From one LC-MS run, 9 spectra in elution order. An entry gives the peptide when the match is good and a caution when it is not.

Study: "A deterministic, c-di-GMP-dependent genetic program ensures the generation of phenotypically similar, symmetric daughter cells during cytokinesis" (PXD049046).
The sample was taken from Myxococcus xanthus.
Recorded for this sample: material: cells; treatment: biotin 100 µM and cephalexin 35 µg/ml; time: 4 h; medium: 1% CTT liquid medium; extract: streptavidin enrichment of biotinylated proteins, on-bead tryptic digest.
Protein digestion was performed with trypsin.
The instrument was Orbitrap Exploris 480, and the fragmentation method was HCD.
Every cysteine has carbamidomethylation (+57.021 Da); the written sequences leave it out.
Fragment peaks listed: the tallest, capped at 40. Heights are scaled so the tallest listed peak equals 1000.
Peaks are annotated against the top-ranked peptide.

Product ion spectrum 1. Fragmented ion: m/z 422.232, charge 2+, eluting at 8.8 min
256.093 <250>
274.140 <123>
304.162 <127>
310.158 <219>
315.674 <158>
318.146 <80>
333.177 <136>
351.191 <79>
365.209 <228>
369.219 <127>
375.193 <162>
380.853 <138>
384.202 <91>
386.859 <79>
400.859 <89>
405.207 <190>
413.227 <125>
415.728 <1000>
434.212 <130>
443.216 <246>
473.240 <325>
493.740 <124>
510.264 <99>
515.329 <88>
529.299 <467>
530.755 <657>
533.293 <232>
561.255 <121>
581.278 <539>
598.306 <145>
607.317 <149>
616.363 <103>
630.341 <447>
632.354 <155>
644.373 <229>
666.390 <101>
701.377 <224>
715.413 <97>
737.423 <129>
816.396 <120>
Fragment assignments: 333.177 = y3; 533.293 = y5; 632.354 = y6; 365.209 = y7^2; 413.227 = precursor-H2O^2
Sequences that fit:
* NPVTVEGK, probability 90%
Mods: none
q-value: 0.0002

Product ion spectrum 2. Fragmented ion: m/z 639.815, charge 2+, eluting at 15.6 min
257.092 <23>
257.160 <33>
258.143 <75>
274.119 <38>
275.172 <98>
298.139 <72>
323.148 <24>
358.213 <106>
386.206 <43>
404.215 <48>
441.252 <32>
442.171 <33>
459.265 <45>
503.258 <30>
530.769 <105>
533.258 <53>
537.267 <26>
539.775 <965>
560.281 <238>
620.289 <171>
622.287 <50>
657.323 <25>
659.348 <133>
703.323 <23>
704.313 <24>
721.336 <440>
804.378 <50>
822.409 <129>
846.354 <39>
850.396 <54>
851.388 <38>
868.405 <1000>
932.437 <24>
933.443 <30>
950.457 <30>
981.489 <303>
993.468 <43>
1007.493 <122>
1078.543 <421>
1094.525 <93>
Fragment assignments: 275.172 = y2; 404.215 = y3; 533.258 = y4; 620.289 = y5; 721.336 = y6; 868.405 = y7; 981.489 = y8; 1078.543 = y9; 539.775 = y9^2; 298.139 = b3; 257.160 = y2-H2O; 258.143 = y2-NH3; 386.206 = y3-H2O; 703.323 = y6-H2O; 704.313 = y6-NH3; 850.396 = y7-H2O; 530.769 = y9-H2O^2; 358.213 = internal-PLF
Sequences that fit:
* AEPLFTSEEQK, probability 99%
Mods: none
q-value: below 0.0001

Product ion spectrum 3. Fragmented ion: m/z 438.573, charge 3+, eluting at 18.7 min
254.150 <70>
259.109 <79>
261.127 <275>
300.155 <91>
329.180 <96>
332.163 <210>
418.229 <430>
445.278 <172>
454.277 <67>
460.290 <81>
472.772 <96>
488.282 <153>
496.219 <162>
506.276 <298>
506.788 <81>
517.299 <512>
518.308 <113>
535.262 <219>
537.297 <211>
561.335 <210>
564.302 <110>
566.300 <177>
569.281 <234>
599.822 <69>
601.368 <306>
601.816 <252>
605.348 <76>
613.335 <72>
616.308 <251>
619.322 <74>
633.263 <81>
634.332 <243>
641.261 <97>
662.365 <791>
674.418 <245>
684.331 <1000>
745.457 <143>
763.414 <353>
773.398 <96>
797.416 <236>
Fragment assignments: 418.229 = y4; 517.299 = y5; 454.277 = b4; 684.331 = b6; 797.416 = b7; 329.180 = y3-H2O; 300.155 = internal-VAE
Sequences that fit:
* SRPIDDIVAEAK, probability 90%
Mods: none
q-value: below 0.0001
Protein match: Ribosomal protein uS12 methylthiotransferase RimO (rimO, Q1DC90)
Position in protein: 176-187
Organism: Myxococcus xanthus

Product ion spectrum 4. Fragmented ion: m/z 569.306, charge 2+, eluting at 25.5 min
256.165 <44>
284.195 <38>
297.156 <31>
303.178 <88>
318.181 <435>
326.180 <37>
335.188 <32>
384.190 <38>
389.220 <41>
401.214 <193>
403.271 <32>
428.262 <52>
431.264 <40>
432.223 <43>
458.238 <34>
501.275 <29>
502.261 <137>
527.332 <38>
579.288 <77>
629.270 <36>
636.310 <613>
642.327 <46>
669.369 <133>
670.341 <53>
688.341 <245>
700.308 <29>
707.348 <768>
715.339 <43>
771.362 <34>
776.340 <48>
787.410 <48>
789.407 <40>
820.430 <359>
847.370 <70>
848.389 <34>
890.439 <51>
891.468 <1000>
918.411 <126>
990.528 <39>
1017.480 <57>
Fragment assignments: 303.178 = y3; 432.223 = y4; 579.288 = y5; 636.310 = y6; 707.348 = y7; 820.430 = y8; 891.468 = y9; 990.528 = y10; 318.181 = b3; 431.264 = b4; 403.271 = a4; 256.165 = internal-ALA; 284.195 = internal-VAL; 389.220 = internal-LAGF
Sequences that fit:
* FVALAGFEAGR, probability 99%
Mods: none
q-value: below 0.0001

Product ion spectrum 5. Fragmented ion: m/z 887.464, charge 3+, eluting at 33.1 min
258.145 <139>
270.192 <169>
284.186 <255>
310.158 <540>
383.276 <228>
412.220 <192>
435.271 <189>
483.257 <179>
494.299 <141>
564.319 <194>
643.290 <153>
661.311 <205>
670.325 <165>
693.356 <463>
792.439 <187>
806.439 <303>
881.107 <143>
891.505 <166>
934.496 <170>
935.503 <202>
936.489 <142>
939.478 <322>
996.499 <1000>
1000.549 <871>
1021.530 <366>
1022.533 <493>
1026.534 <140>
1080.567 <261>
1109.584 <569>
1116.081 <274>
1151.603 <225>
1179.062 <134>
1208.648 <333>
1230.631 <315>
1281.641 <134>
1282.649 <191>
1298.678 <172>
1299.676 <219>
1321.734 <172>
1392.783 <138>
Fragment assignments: 494.299 = y4; 939.478 = y9; 996.499 = y10; 1109.584 = y11; 1208.648 = y12; 1321.734 = y13; 1392.783 = y14; 1000.549 = y19^2; 1080.567 = y20^2; 1116.081 = y21^2; 1151.603 = y22^2; 1230.631 = y24^2; 258.145 = b3; 670.325 = b13^2; 412.220 = b5-H2O; 483.257 = b6-H2O; 643.290 = b7-H2O; 435.271 = internal-HLAI
Sequences that fit:
* SLGTAACPPYHLAIVIGGTSAEYALK, probability 99%
Mods: only the fixed ones
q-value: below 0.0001

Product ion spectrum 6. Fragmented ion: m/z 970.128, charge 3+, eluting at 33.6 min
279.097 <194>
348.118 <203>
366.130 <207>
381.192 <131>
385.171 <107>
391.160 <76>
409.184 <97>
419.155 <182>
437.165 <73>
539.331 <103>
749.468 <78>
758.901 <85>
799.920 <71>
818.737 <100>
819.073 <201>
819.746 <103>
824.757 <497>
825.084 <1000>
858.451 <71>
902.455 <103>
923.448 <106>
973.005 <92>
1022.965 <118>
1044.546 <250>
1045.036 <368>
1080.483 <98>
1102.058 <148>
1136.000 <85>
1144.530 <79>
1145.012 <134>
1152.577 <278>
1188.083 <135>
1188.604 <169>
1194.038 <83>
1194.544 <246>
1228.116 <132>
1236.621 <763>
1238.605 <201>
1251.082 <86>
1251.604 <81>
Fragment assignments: 923.448 = y8; 1022.965 = y19^2; 1080.483 = y20^2; 1144.530 = y21^2; 1194.038 = y22^2; 409.184 = b4; 1136.000 = y21-NH3^2; 381.192 = a4
Sequences that fit:
* GFGFIVQDGGGEDVFVHHSAINMDGFR, probability 60%
* something else, probability 40%

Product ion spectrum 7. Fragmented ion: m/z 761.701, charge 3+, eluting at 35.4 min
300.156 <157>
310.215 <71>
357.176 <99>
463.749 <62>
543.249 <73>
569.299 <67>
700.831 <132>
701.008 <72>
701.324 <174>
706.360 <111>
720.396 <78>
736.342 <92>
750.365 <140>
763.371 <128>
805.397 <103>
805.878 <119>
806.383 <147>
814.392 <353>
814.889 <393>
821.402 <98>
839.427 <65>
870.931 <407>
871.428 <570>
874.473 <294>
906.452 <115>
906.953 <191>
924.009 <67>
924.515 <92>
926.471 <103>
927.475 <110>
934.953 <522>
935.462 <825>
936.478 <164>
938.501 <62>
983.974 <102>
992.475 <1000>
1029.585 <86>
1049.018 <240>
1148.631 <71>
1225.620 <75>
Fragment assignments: 926.471 = y7; 463.749 = y7^2; 700.831 = y11^2; 750.365 = y12^2; 814.392 = y13^2; 870.931 = y14^2; 906.452 = y15^2; 934.953 = y16^2; 992.475 = y17^2; 1049.018 = y18^2; 300.156 = b3; 543.249 = b6; 805.397 = y13-H2O^2; 805.878 = y13-NH3^2; 983.974 = y17-NH3^2; 357.176 = internal-ALDG; 806.383 = y13-NH3^2 13C; 814.889 = y13^2 13C; 871.428 = y14^2 13C; 906.953 = y15^2 13C; 927.475 = y7 13C; 935.462 = y16^2 13C
Sequences that fit:
* DALDGAIQVTEEDAFEFTRR, probability 90%
Mods: none
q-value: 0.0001
Protein match: Cysteine synthase (BHS09_07775, A0AAE6FX75)
Position in protein: 233-252
Organism: Myxococcus xanthus

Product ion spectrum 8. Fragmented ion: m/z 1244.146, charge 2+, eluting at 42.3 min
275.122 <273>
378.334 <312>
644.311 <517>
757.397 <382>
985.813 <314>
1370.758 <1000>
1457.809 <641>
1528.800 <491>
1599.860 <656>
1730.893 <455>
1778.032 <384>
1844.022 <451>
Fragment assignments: 1370.758 = y13; 1457.809 = y14; 1528.800 = y15; 1599.860 = y16; 1730.893 = y17; 644.311 = b7; 757.397 = b8
Sequences that fit:
* AMEAAGILMAASPAELGTTLQEALK, probability 90%
Mods: none
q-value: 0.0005
Protein match: Succinate--CoA ligase [ADP-forming] subunit alpha (sucD, A0AAE6G0G7)
Position in protein: 268-292
Organism: Myxococcus xanthus

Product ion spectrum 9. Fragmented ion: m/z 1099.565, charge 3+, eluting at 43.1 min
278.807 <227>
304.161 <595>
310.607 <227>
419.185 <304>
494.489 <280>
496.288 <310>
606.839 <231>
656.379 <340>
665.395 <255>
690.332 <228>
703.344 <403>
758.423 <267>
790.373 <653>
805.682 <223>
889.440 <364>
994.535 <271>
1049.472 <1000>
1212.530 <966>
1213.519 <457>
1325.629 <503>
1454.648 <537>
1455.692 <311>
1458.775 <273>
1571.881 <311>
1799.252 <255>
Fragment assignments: 304.161 = y2; 419.185 = y3; 703.344 = y6; 790.373 = y7; 889.440 = y8; 1049.472 = y9; 1212.530 = y10; 1325.629 = y11; 1454.648 = y12; 1458.775 = b14; 1571.881 = b15; 656.379 = b13-H2O^2
Sequences that fit:
* VAEVPVHLQAALTEIGTLELYCVSNVADER, probability 90%
Mods: only the fixed ones
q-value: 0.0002